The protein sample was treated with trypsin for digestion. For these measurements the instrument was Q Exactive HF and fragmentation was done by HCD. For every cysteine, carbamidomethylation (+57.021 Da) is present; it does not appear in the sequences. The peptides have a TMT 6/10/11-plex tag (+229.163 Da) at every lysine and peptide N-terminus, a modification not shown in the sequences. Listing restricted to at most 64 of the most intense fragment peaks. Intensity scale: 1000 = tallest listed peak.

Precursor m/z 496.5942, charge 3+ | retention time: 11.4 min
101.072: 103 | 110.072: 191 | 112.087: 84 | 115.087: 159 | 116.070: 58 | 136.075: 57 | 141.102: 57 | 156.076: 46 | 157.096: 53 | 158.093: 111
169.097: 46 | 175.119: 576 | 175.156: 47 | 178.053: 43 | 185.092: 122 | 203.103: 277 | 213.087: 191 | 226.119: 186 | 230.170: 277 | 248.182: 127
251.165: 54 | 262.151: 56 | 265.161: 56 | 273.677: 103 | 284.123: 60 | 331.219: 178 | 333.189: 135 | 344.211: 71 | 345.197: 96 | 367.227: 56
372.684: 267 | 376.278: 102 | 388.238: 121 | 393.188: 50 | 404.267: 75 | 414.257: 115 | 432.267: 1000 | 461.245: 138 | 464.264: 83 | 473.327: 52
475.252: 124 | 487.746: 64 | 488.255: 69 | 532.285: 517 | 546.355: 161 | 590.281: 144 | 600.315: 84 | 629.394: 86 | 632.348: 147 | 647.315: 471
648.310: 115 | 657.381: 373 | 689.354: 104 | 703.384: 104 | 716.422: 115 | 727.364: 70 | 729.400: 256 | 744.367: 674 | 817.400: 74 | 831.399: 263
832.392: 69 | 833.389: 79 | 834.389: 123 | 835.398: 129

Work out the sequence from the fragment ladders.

Precursor m/z 496.5942 at 3+ works out to 1486.761 Da neutral mass.

Series: y; read from: C-terminus; start: water plus a proton (19.018):
y1 175.119: +156.101 = R
y2 262.151: +87.032 = S
y3 333.189: +71.038 = A
y4 461.245: +128.056 = Q
y5 532.285: +71.040 = A
y6 647.315: +115.030 = D
y7 744.367: +97.052 = P
y8 831.399: +87.032 = S
Beyond the last y ion, up to the whole peptide (MH+): 656.37 = an open gap

b series, N-terminal end first, starting from the mass of a proton (1.007):
b1 331.219: +330.212 = T with the terminal +229.16
b2 432.267: +101.048 = T
b4 657.381: +225.114 = a gap (could be P + Q, in either order)

The steps fix TT{225.114}SPDAQASR, where a mass stands for residues that they leave open.

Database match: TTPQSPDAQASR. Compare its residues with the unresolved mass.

PQ accounts for the 225.114 gap (calc. 225.111).
Its calculated mass is 1486.758 Da, and the precursor gives 1486.761.

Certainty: 0.99
Fragment annotation:
m/z 101.072: immonium Q
m/z 112.087: immonium R-NH3
m/z 157.096: int SP-CO
m/z 158.093: y1-NH3
m/z 175.119: y1
m/z 185.092: int SP
m/z 213.087: int PD
m/z 226.119: int PQ
m/z 230.170: intact tag
m/z 262.151: y2
m/z 284.123: int PDA
m/z 331.219: b1
m/z 333.189: y3
m/z 372.684: y7++
m/z 414.257: b2-H2O
m/z 432.267: b2
m/z 461.245: y4
m/z 532.285: y5
m/z 647.315: y6
m/z 657.381: b4
m/z 744.367: y7
m/z 831.399: y8